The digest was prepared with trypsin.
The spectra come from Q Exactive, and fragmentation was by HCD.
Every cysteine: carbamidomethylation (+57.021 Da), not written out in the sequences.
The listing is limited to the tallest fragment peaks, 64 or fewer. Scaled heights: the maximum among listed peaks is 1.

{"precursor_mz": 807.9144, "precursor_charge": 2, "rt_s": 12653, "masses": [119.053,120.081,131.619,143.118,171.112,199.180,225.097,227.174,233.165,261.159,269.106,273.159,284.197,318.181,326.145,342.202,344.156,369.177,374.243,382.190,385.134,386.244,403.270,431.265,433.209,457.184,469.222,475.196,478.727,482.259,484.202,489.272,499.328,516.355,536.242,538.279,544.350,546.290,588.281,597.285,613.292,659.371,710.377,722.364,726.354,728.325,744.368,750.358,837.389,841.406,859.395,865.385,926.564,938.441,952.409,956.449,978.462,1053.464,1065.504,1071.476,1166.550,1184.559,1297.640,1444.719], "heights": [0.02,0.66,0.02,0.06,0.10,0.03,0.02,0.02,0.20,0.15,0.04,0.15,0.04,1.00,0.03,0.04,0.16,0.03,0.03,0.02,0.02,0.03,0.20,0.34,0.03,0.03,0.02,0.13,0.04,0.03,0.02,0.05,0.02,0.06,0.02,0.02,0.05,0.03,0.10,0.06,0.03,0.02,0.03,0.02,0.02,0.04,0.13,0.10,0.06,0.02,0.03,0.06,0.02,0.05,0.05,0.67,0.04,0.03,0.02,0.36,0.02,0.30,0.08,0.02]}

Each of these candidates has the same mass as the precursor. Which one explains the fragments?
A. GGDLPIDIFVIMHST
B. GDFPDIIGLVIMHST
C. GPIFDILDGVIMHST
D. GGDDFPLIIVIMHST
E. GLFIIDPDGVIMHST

The answer is GLFIIDPDGVIMHST, option E. The b and y ion matches total 3 for A, 3 for B, 5 for C, 3 for D and 17 for E.

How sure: 0.99
Marked peaks: 120.081 imm(F); 143.118 a2; 171.112 b2; 199.180 II-CO internal; 225.097 HS internal; 227.174 II internal; 233.165 LF-CO internal; 261.159 LF internal; 269.106 MH internal; 318.181 b3; 326.145 y3-H2O; 342.202 IID internal; 344.156 y3; 369.177 PDGV internal; 374.243 LFI internal; 382.190 IMH internal; 385.134 DPDG internal; 403.270 a4; 431.265 b4; 457.184 y4-H2O; 469.222 IMHS internal; 475.196 y4; 478.727 y9²⁺; 482.259 PDGVI internal; 489.272 FIID internal; 516.355 a5; 536.242 y10²⁺; 544.350 b5; 588.281 y5; 659.371 b6; 726.354 y7-H2O; 744.368 y7; 859.395 y8; 938.441 y9-H2O; 956.449 y9; 1053.464 y10-H2O; 1071.476 y10; 1166.550 y11-H2O; 1184.559 y11; 1297.640 y12; 1444.719 y13